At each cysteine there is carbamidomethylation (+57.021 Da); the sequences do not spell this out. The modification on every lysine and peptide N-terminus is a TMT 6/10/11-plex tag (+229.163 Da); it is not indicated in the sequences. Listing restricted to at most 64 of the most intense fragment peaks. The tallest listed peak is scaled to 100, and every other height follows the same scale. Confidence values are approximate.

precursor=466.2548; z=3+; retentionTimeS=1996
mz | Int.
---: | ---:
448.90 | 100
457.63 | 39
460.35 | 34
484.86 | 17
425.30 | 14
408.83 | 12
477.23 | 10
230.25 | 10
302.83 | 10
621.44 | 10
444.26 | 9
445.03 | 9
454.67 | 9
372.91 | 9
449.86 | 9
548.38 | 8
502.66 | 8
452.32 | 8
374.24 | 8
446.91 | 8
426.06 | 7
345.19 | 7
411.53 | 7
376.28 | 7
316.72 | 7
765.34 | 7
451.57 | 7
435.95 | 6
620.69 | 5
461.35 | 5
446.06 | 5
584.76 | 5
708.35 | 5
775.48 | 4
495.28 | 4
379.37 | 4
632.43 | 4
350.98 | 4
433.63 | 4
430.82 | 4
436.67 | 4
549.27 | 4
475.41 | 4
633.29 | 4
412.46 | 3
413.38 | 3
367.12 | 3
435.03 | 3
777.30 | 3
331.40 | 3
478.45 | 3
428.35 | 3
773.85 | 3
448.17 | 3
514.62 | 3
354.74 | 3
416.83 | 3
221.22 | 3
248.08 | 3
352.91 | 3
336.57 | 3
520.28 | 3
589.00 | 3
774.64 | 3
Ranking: {"HQHGCATK": "99%"}
PTMs: only the fixed ones | Calculated monoisotopic mass: 1395.7447 Da | Mass error: -1.5 ppm | Matched intensity: 18% | Cleavages seen: 6 of 7 | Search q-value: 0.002
Fragment assignments:
y1+	376.28
b5++	425.30
parent-H2O+++	460.35
y2+	477.23
b2+	495.28
y3+	548.38
y3+ iso1	549.27
b3+	632.43
y4+	708.35
y5+	765.34

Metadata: Sample species: Rattus norvegicus. Sample details: strain: Han Wistar (RjHan:WI); time: 12 weeks on diet; diet: CDAA and CSAA animals mixed in one TMT plex. The proteins were cleaved with trypsin. Measured on Orbitrap Fusion Lumos (CID). Fragment tolerance: 0.5 m/z.